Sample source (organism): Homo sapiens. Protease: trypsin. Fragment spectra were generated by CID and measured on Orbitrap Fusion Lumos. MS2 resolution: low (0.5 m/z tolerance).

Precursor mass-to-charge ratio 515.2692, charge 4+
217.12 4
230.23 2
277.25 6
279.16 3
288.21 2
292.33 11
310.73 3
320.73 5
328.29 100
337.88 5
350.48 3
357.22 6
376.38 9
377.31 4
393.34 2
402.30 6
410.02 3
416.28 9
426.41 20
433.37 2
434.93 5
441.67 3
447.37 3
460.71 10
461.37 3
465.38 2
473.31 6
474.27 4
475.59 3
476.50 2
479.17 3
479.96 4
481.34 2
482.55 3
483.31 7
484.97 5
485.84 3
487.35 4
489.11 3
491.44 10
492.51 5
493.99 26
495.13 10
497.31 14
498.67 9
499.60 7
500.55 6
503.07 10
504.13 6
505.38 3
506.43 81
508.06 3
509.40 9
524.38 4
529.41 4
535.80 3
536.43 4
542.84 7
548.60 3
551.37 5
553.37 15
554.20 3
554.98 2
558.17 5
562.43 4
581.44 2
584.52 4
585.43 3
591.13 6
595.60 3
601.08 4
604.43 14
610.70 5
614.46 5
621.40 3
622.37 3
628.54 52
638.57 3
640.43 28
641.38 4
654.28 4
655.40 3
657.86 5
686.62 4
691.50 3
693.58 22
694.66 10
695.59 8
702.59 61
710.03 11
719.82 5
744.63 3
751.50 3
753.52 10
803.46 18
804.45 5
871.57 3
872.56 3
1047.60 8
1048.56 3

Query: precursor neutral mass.
Taking the proton mass 1.00728 off the m/z and then multiplying by 4 gives 2057.048 Da.

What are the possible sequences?
1) [+229.1629]-RPGDPVC[+57.0215]PFYSHQLR | high, 99%

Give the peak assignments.
- 288.21: y2
- 328.29: b4^2
- 416.28: y3
- 426.41: b6^2
- 465.38: b2-18
- 483.31: b2
- 497.31: b7-18^2
- 506.43: b7^2
- 553.37: y4
- 554.20: y4+i
- 604.43: y9^2
- 628.54: b9^2
- 640.43: y5
- 641.38: y5+i
- 693.58: y11-18^2
- 702.59: y11^2
- 710.03: b10^2
- 753.52: b11^2
- 803.46: y6
- 804.45: y6+i
- 1047.60: y8
- 1048.56: y8+i